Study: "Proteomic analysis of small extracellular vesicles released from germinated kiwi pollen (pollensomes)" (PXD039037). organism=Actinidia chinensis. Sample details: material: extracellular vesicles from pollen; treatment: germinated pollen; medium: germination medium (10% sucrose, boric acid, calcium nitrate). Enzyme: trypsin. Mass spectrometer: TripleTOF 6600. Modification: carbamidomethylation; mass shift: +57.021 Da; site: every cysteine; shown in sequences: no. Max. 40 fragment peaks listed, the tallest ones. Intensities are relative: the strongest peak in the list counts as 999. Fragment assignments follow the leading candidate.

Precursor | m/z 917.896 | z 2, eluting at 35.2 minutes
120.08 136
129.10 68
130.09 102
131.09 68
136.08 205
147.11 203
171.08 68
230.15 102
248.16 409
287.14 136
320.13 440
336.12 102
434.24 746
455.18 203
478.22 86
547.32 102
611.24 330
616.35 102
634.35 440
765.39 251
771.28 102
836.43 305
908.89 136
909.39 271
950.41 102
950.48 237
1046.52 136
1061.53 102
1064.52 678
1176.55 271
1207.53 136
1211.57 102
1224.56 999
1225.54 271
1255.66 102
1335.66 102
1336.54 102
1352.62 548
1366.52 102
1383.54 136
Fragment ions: immonium F = 120.08; y1-H2O = 129.10; immonium Y = 136.08; y1 = 147.11; y2-H2O = 230.15; y2 = 248.16; b3 = 320.13; GDY internal = 336.12; y3 = 434.24; y4 = 547.32; b5 = 611.24; y5-H2O = 616.35; y5 = 634.35; y6 = 765.39; b6 = 771.28; y7 = 836.43; precursor-H2O²⁺ = 908.89; precursor-NH3²⁺ = 909.39; y8 = 950.48; y9-H2O = 1046.52; y9 = 1064.52; y10-NH3 = 1207.53; y10 = 1224.56; y11 = 1352.62; b12-H2O = 1383.54
Top hit: FGDYQCNNAMSLWTK - 0.99
Mods: only the fixed ones
Elemental formula: C80H115N21O25S2
Intensity explained: 79%
Bond coverage: 12 of 14
Neutral mass: 1833.777 Da
Order not fixed by the main ion series: F1-D3